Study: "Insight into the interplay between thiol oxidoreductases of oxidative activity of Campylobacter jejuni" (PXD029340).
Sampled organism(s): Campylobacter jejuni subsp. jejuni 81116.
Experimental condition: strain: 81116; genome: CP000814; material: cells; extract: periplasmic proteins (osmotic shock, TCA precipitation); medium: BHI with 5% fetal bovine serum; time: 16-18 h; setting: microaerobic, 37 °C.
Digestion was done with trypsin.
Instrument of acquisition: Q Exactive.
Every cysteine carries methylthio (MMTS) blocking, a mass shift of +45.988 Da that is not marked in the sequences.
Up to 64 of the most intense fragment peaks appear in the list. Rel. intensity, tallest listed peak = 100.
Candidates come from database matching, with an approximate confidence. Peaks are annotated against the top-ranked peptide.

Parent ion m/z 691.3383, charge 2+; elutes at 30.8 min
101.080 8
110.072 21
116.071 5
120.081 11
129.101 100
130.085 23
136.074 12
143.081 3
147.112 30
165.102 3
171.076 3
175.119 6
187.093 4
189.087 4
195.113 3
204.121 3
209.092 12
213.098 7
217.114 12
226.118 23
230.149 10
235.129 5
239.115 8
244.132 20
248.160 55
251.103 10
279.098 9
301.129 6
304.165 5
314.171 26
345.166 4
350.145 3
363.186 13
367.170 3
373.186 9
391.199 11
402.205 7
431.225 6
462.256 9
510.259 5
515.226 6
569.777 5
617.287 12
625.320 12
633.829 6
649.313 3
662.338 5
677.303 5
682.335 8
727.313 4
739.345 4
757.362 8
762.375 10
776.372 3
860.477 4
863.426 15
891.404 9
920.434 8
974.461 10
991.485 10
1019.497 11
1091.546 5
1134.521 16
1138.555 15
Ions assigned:
ion	m/z
immonium H	110.072
immonium F	120.081
y1-H2O	129.101
y1-NH3	130.085
immonium Y	136.074
y1	147.112
b2-H2O	226.118
y2-H2O	230.149
int TH	239.115
b2	244.132
y2	248.160
int HY	301.129
y3	363.186
int QTH	367.170
b3-H2O	373.186
b3	391.199
y4	462.256
int HYVD	515.226
y9++	569.777
y5	625.320
y10++	633.829
parent-H2O++	682.335
b6-H2O	739.345
b6	757.362
y6	762.375
y7	863.426
b7	920.434
y8-NH3	974.461
y8	991.485
b8	1019.497
b9	1134.521
y9	1138.555
Match: DKFQTHYVDTK (confidence 99%)
Error: -3.9 ppm
Bond coverage: 10 of 10
Measured neutral mass: 1380.662 Da